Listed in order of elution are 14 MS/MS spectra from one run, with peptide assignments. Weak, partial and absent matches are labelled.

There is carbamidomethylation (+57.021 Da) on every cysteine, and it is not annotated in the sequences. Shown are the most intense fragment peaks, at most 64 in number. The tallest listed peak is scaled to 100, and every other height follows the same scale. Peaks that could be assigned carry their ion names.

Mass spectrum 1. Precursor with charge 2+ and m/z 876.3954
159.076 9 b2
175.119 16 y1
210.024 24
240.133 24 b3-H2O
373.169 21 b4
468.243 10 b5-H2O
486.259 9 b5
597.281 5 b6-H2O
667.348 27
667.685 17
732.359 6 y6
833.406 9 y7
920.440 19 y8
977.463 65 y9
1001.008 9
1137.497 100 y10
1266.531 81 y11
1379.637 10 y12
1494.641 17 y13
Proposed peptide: GTVDLECGSTTNNVER
Certainty: secure, 99%
Other possibilities: none
Molecular formula: C68H114N22O30S
Monoisotopic mass: 1750.7792 Da
Share of listed intensity explained: 84%
Protein's organism: Pseudomonas putida

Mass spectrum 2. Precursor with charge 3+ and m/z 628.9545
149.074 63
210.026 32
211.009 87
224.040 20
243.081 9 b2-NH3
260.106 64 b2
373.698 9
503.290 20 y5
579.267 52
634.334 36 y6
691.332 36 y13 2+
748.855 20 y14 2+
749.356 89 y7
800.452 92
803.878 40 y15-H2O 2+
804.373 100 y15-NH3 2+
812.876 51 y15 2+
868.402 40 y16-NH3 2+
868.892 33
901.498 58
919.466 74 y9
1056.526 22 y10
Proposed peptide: MQQDSHTHGIDMSALGR via the M+1 peak
Certainty: probable, 85%
Other possibilities: MQNESHTHGIDMSALGR via the M+1 peak (outside chance, 15%)
Molecular formula: C75H122N26O27S2
Monoisotopic mass: 1882.8414 Da
Share of listed intensity explained: 57%
Protein's organism: Pseudomonas putida

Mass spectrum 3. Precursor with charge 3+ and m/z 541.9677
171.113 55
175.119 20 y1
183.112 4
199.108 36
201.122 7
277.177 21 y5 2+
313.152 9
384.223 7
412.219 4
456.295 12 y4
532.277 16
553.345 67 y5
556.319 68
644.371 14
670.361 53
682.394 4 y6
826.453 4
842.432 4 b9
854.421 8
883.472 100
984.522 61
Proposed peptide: NDGGKVTVAVEPPIAR via the M+1 peak
Certainty: probable, 90%
Other possibilities: none
Molecular formula: C70H119N21O23
Monoisotopic mass: 1621.8788 Da
Share of listed intensity explained: 22%
Protein's organism: Pseudomonas putida

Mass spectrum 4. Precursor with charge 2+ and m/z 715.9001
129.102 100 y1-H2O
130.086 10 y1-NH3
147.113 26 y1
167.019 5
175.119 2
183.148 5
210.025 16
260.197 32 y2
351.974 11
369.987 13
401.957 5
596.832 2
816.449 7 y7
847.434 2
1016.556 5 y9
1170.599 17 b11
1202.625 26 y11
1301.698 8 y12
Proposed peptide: KVGESIVINDDIK via the M+1 peak
Certainty: probable, 95%
Other possibilities: KVGESIVIDDNIK via the M+1 peak (outside chance, 5%)
Molecular formula: C62H108N16O22
Monoisotopic mass: 1428.7824 Da
Share of listed intensity explained: 79%
Protein's organism: Pseudomonas putida

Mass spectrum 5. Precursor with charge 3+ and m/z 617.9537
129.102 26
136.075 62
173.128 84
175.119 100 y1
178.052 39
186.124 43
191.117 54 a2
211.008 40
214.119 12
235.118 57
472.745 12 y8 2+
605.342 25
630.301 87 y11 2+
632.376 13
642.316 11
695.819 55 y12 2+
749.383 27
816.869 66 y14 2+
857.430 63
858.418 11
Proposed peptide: AFNQMAEDVEQAGRER via the M+1 peak
Certainty: probable, 90%
Other possibilities: none
Molecular formula: C75H119N25O28S
Monoisotopic mass: 1849.8377 Da
Share of listed intensity explained: 42%
Protein's organism: Pseudomonas putida

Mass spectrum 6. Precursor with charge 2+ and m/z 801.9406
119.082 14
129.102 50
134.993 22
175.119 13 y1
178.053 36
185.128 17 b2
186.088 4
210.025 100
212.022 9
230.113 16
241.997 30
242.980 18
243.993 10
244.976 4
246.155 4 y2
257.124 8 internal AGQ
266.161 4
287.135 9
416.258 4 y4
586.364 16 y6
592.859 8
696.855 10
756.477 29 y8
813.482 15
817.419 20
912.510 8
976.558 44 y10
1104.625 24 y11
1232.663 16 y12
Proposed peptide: LAGQQQGYGLGLGIAR via the M+1 peak
Certainty: secure, 99%
Other possibilities: none
Molecular formula: C70H116N22O21
Monoisotopic mass: 1600.8685 Da
Share of listed intensity explained: 31%
Protein's organism: Pseudomonas putida

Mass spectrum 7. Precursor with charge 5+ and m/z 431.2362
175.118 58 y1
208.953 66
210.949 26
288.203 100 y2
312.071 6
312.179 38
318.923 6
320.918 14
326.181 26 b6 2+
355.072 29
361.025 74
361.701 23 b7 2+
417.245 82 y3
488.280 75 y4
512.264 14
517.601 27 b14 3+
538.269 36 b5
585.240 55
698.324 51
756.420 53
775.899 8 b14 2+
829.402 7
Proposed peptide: KGNTHLALDDIRESIAELR via the M+1 peak
Certainty: probable, 90%
Other possibilities: none
Molecular formula: C91H155N29O31
Monoisotopic mass: 2150.1444 Da
Share of listed intensity explained: 50%
Protein's organism: Pseudomonas putida

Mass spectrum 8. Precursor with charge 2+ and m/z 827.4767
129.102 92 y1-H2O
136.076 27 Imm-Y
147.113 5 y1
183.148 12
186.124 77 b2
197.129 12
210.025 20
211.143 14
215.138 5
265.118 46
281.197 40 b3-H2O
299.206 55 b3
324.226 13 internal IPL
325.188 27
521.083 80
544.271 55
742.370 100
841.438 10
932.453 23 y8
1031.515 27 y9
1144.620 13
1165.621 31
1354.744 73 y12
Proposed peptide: GKIPLLVGGTMLYYK via the M+1 peak
Certainty: probable, 90%
Other possibilities: none
Molecular formula: C79H129N17O19S
Monoisotopic mass: 1651.9371 Da
Share of listed intensity explained: 50%
Protein's organism: Pseudomonas putida

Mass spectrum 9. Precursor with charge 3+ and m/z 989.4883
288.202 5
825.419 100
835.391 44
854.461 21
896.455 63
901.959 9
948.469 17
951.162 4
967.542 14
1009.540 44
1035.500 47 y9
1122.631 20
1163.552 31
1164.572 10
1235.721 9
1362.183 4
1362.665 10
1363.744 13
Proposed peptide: MPGFAESVLSEQELDALLAYLGHM[Oxidation]ATR via the M+1 peak
Certainty: outside chance, 30%
Other possibilities: M[Oxidation]PGFAESVLSEQELDALLAYLGHMATR via the M+1 peak (outside chance, 10%)

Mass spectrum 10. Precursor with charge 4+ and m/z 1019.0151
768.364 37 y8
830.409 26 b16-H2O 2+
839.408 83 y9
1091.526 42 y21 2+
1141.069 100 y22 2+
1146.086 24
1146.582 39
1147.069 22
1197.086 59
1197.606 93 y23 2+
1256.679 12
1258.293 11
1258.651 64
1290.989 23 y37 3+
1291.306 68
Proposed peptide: TVVDGIAHIHASFNNTIVTITDRQGNALSWATSGGSGFR via the M+2 peak
Certainty: uncertain, 45%
Other possibilities: TVVDGIAHIHASFN[Deamidated]NTIVTITDRQGNALSWATSGGSGFR via the M+1 peak (outside chance, 10%); TVVDGIAHIHASFNN[Deamidated]TIVTITDRQGNALSWATSGGSGFR via the M+1 peak (outside chance, 5%)

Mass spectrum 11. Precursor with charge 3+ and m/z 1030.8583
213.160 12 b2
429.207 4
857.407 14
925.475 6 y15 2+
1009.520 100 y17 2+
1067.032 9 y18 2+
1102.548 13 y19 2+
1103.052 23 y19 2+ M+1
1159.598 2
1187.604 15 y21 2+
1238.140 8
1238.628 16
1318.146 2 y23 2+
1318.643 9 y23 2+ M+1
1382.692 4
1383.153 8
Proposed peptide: LVIECTGLADPAPVAQTFFIDEELRER via the M+1 peak
Certainty: favoured, 75%
Other possibilities: LVIECTGLADPAPVAQTFFIEEELRDR via the M+1 peak (outside chance, 15%)

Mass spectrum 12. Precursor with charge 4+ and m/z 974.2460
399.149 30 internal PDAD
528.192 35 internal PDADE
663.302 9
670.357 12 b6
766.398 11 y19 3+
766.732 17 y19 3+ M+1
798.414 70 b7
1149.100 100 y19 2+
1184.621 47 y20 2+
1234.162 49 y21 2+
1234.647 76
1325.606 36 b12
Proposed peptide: CPLTVVQPDADEVVAPQLVYEWSDSLSRPHELLK via the M+3 peak
Certainty: outside chance, 30%
Other possibilities: CPITVVQPDADEVVAPQLVYEWSDSLSRPHELLK via the M+3 peak (outside chance, 30%)

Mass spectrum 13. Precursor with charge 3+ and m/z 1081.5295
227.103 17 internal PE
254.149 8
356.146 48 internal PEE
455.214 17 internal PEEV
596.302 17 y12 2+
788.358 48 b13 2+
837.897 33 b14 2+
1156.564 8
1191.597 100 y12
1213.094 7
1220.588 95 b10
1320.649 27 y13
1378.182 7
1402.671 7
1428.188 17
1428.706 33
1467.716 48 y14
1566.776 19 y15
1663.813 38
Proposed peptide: RHFYLSIDGMPEEVVFEPLNEFVGGGSSK via the M+2 peak
Certainty: outside chance, 30%
Other possibilities: RHFYLSIDGMPEEVVFEPLNEFVSGGGSK via the M+2 peak (outside chance, 30%)

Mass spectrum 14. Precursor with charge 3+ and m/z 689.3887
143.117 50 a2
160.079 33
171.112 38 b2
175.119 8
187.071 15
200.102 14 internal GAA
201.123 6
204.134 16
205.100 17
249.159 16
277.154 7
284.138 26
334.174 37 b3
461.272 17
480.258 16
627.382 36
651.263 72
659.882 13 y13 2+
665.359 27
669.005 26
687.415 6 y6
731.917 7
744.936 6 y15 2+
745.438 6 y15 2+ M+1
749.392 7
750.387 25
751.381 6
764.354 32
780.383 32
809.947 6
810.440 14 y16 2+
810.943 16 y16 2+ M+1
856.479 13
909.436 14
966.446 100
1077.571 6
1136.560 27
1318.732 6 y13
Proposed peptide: AVYLMAVGGAAYLVAQ[Deamidated]AIRK
Certainty: favoured, 75%
Other possibilities: none

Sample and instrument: This one is from Pseudomonas putida KT2440. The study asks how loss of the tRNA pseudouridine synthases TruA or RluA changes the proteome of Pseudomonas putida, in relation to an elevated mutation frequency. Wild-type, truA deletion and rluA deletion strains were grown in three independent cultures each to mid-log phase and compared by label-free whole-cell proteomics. Recorded for this sample: strain: PaW85 (KT2440 isogenic); material: whole cells; genotype: truA deletion; medium: M9 glucose + casamino acids; time: mid-log phase. Protease for the digest: trypsin. Instrument = LTQ Orbitrap XL.